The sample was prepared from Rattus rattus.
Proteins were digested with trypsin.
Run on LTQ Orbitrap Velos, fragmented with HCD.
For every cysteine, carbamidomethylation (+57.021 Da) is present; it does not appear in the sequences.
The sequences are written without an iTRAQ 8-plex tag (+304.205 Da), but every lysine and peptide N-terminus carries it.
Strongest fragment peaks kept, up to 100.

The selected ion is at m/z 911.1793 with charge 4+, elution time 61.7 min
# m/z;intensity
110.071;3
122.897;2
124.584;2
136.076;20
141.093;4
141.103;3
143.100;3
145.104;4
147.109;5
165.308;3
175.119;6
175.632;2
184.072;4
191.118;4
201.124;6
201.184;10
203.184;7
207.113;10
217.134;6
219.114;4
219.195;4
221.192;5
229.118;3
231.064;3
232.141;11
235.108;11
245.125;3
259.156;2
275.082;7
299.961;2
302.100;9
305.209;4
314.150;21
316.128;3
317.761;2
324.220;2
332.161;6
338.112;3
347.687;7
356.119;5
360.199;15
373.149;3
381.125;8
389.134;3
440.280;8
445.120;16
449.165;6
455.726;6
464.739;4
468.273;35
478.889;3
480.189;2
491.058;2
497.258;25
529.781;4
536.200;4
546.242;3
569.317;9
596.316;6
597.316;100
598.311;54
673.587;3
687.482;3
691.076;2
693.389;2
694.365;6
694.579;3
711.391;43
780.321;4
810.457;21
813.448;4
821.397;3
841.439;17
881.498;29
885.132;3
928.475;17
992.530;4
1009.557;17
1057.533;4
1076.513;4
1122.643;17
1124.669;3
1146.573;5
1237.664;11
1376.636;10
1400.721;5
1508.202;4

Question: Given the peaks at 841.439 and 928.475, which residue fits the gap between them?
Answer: A difference of 87.036 is observed; it matches serine (S), residue mass 87.032.

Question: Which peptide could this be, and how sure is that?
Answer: YEPFSFADDIGSNNCGYYDLQAVLTHQGR, 99%

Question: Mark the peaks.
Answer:
110.071: Imm-H
136.076: Imm-Y
175.119: y1
191.118: FA-CO internal
201.124: DI-CO internal
207.113: FS-CO internal
217.134: PF-CO internal
219.114: FA internal
229.118: DI internal
231.064: DD internal
232.141: y2
235.108: FS internal
245.125: PF internal
275.082: NC internal
302.100: ADD internal
305.209: cleaved tag
314.150: PFS-H2O internal
316.128: SNN internal
332.161: PFS internal
347.687: y6-NH3^2
360.199: y3
373.149: GSNN internal
381.125: CGY internal
440.280: a1
449.165: FADD internal
468.273: b1
497.258: y4
569.317: a2
597.316: b2
598.311: y5
693.389: y6-H2O
694.365: b3
711.391: y6
810.457: y7
813.448: a4
841.439: b4
881.498: y8
928.475: b5
992.530: y9-NH3
1009.557: y9
1057.533: b6-H2O
1122.643: y10
1146.573: b7
1237.664: y11
1376.636: b9
1400.721: y12

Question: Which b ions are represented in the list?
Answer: b1, b2, b3, b4, b5, b7 and b9.

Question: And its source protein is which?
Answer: Ubiquitin carboxyl-terminal hydrolase (Usp14, Q5U2N2, Rattus norvegicus), residues 400 to 428.

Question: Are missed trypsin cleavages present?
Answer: No site was missed.